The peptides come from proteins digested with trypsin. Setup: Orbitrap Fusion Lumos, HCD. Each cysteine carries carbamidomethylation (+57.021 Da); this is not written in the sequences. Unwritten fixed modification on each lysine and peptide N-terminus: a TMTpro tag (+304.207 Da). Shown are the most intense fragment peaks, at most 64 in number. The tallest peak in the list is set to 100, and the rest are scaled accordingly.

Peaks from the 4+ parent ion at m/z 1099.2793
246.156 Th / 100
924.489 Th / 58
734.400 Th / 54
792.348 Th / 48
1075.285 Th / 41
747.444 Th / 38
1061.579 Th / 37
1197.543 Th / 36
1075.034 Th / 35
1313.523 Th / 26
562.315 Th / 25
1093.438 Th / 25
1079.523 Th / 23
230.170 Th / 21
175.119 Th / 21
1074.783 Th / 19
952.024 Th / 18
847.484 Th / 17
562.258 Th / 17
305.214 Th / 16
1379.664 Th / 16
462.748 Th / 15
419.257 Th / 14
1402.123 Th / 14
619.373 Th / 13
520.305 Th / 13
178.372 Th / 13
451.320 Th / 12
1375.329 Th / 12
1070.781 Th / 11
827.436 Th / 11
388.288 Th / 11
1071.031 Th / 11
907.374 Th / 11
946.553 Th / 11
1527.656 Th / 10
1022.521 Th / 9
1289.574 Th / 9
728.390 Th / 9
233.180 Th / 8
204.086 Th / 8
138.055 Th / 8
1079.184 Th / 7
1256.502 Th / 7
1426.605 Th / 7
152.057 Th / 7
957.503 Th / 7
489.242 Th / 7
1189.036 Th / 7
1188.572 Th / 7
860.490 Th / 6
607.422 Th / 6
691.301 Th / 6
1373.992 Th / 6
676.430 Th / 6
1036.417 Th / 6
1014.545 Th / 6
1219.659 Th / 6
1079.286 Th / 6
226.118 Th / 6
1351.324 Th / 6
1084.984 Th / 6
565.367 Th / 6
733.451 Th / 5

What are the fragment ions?
175.12	y1
226.12	int(PQ)
246.16	y2
305.21	intact tag
419.26	b1
520.31	b2
562.26	y5
619.37	b3
691.30	y6
734.40	b4
747.44	b8 2+
792.35	y7
847.48	b5
860.49	b10 2+
907.37	y8
946.55	b6
952.02	b12-H3PO4 2+
1036.42	y9
1061.58	b7
1074.78	p-H3PO4 4+
1075.03	p-H3PO4 4+ isotope
1075.29	p-H3PO4 4+ 2nd isotope
1084.98	y19 2+
1093.44	y10
1189.04	y21-NH3 2+
1197.54	y21 2+
1256.50	y11
1313.52	y12
1402.12	y25-H3PO4 2+
1426.61	y13
1527.66	y14

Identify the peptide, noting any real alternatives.
1) NTVDIVDKPENS[Phospho]PQRNELETLGYGEDTESNDAR [0.99]

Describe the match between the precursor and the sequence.
The calculated m/z comes out at 1099.2784, for an error of +0.8 ppm.

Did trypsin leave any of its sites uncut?
Yes, 1; the enzyme did not cut after R15.

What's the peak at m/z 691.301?
That peak, m/z 691.301, is y6: the last 6 residues (ESNDAR), charge 1+.